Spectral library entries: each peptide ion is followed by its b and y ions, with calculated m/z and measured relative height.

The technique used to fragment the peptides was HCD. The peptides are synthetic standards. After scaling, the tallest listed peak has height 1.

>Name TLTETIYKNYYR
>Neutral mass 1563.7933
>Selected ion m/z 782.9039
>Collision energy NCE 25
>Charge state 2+
m/z	интенсивность	отнесение
675.838	1.00	y10^2
906.447	0.55	y6
1350.669	0.30	y10
1120.579	0.29	y8
743.383	0.25	y5
1019.531	0.23	y7
215.139	0.22	b2
615.289	0.22	y4
625.314	0.15	y9^2
732.380	0.15	y11^2
1249.621	0.15	y9
560.793	0.14	y8^2
316.187	0.10	b3
546.277	0.09	b5
175.119	0.08	y1
445.229	0.08	b4
510.269	0.07	y7^2
338.182	0.05	y2
501.246	0.05	y3
659.361	0.03	b6
822.424	0.02	b7
1064.562	0.02	b9
453.727	0.01	y6^2
1227.626	0.01	b10
1390.689	0.01	b11

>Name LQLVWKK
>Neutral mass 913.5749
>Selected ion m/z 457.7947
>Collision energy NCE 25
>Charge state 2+
m/z	интенсивность	отнесение
673.440	1.00	y5
242.150	0.52	b2
560.355	0.21	y4
801.498	0.17	y6
461.287	0.16	y3
401.253	0.15	y6^2
355.234	0.11	b3
147.113	0.07	y1
275.208	0.06	y2
454.302	0.03	b4
640.382	0.03	b5
337.223	0.01	y5^2

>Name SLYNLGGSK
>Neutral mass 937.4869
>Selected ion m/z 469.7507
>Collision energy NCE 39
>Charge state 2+
m/z	интенсивность	отнесение
348.188	1.00	y4
461.272	0.66	y5
738.378	0.64	y7
575.315	0.45	y6
291.166	0.41	y3
201.123	0.27	b2
234.145	0.26	y2
147.113	0.23	y1
364.187	0.02	b3

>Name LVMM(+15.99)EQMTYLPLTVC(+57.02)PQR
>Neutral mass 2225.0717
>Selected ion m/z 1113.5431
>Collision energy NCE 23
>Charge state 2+
m/z	интенсивность	отнесение
970.514	1.00	y8
1256.572	0.46	b10
560.261	0.39	y4
1083.598	0.18	y9
760.377	0.16	y6
400.230	0.15	y3
1143.488	0.15	b9
1246.661	0.13	y10
1007.467	0.07	y16^2
659.329	0.06	y5
941.947	0.06	y15^2
175.119	0.05	y1
1347.709	0.05	y11
1666.825	0.05	b14

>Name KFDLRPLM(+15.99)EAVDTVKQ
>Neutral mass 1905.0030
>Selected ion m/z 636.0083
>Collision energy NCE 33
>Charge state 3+
m/z	интенсивность	отнесение
147.076	1.00	y1
275.171	0.68	y2
609.321	0.59	b10^2
716.369	0.59	b12^2
766.893	0.50	b13^2
658.855	0.32	b11^2
816.427	0.32	b14^2
391.198	0.18	b3
573.802	0.18	b9^2
889.463	0.18	y8
276.171	0.14	b2
660.383	0.14	b5
815.927	0.14	y14^2
880.474	0.09	b15^2
475.287	0.05	y4

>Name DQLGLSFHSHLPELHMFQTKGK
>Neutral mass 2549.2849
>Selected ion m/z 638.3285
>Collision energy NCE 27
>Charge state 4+
m/z	интенсивность	отнесение
732.046	1.00	y19^3
769.740	0.98	y20^3
244.093	0.51	b2
675.344	0.19	y17^3
658.345	0.14	y11^2
826.932	0.14	y14^2
713.039	0.13	y18^3
545.297	0.10	y9^2
839.444	0.10	y7
783.417	0.08	y13^2
147.113	0.07	y1
357.177	0.07	b3
609.819	0.06	y10^2
708.404	0.06	y6
895.462	0.06	y15^2
1012.512	0.06	y17^2
204.134	0.05	y2
646.333	0.05	y16^3
714.887	0.05	y12^2
488.755	0.04	y8^2
597.310	0.04	y15^3
976.503	0.03	y8
1218.630	0.03	y10
1315.683	0.03	y11
527.282	0.02	b5